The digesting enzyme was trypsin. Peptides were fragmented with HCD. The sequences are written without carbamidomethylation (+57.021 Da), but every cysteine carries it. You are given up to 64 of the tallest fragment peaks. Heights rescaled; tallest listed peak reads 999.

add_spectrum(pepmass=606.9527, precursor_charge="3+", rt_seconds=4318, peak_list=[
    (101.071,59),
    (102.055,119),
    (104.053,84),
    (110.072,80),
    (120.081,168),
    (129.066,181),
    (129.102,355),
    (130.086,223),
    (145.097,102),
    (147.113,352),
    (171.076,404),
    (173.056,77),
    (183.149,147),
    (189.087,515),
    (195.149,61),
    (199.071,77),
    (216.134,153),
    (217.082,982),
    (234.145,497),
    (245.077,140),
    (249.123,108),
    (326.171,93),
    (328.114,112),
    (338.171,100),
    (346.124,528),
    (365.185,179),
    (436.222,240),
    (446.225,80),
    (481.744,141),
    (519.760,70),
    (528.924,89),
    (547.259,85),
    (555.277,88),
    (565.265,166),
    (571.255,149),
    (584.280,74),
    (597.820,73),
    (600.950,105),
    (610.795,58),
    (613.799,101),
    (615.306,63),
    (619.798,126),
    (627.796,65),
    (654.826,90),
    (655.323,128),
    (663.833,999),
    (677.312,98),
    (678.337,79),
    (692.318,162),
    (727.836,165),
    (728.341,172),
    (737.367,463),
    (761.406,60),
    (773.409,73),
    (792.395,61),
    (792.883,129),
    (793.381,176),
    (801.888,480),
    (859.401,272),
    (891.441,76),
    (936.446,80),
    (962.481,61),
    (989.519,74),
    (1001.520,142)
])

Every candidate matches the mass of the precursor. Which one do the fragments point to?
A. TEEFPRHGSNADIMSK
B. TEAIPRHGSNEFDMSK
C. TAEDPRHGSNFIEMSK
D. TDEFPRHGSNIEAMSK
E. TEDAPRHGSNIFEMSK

Which one? D, TDEFPRHGSNIEAMSK. b and y ions matched in the spectrum: 5 for A, 5 for B, 5 for C, 18 for D and 7 for E.

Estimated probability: 99%
Annotation: {"y(12)++": 663.833, "b(2)": 217.082, "b(3)": 346.124, "a(2)": 189.087, "y(2)": 234.145, "y(14)++": 801.888, "y(13)++": 737.367, "y(1)-H2O": 129.102, "y(1)": 147.113, "y(15)++": 859.401, "y(4)": 436.222, "y(1)-NH3": 130.086, "y(3)": 365.185, "y(14)-NH3++": 793.381, "b(6)-H2O": 728.341, "F immonium": 120.081, "y(5)": 565.265, "b(13)++": 727.836, "b(12)++": 692.318, "y(2)-H2O": 216.134, "b(10)++": 571.255, "int(DE)": 245.077, "y(14)-H2O++": 792.883, "y(12)-NH3++": 655.323, "E immonium": 102.055, "b(3)-H2O": 328.114, "p-H2O+++": 600.950, "y(12)-H2O++": 654.826, "y(5)-H2O": 547.259, "M immonium": 104.053, "y(9)": 936.446, "H immonium": 110.072, "b(2)-H2O": 199.071, "b(11)++": 627.796, "y(11)++": 615.306, "y(7)": 792.395}